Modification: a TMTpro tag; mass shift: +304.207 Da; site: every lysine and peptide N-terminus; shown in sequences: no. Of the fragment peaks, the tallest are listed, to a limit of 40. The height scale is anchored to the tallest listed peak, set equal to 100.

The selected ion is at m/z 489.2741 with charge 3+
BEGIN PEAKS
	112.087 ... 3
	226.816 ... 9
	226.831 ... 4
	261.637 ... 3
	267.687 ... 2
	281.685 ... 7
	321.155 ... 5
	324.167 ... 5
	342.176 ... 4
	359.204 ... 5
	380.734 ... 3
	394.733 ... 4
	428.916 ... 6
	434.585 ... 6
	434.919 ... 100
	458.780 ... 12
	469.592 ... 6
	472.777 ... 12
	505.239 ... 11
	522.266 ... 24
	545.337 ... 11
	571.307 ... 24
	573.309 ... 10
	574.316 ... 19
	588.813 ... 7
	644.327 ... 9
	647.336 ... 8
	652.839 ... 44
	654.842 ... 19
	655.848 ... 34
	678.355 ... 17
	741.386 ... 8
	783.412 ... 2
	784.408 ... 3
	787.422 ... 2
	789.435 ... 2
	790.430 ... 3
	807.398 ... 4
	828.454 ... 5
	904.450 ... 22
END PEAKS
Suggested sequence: TRPEGVPSRY (good)
Modified residues: only the fixed ones
Chemical formula: C58[13C]7H105N17[15N]2O19
Monoisotopic mass: 1464.8010 Da
Backbone bonds with an ion: 4 of 9
Neutral mass: 1464.800 Da
Annotation:
  522.266 y(4)
  261.637 y(4)²⁺
  678.355 y(6)
  807.398 y(7)
  904.450 y(8)
  281.685 b(2)²⁺
  394.733 b(4)²⁺
  472.777 b(6)²⁺
  321.155 y(2)-NH3
  505.239 y(4)-NH3
  545.337 b(2)-NH3
  828.454 b(5)-NH3
  112.087 imm. R-NH3

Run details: The peptides result from digestion with trypsin. Instrument for these spectra: Orbitrap Fusion Lumos.